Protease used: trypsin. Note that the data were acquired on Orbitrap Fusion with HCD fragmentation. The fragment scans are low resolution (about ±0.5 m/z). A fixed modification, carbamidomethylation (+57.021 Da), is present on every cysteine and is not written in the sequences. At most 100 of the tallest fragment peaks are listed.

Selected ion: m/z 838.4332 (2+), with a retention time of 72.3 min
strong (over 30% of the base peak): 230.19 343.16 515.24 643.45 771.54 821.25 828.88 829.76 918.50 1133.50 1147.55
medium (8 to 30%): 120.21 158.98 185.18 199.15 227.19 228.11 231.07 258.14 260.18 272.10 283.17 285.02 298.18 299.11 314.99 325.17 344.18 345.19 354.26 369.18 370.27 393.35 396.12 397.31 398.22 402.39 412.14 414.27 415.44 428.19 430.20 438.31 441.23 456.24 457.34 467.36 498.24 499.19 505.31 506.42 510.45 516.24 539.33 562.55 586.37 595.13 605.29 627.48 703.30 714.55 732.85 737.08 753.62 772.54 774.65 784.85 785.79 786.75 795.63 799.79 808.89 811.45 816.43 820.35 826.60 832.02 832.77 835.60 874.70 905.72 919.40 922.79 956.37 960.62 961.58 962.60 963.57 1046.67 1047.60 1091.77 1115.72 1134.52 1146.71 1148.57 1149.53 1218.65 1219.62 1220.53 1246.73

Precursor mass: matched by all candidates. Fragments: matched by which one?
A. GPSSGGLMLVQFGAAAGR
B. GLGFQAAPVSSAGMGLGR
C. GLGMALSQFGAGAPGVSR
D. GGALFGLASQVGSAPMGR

C
A count of matched b and y ions gives 1 for A, 7 for B, 14 for C and 2 for D.

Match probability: 0.99
Assigned peaks:
mz,ion
515.24,y5
586.37,y6
643.45,y7
714.55,y8
771.54,y9
918.50,y10
1046.67,y11
1133.50,y12
1246.73,y13
228.11,b3
430.20,b5
905.72,b9
412.14,b5-H2O
753.62,y16++ or y9-H2O
829.76,precursor-H2O++
120.21,immonium F
516.24,y5 iso1
772.54,y9 iso1
919.40,y10 iso1
1047.60,y11 iso1
1134.52,y12 iso1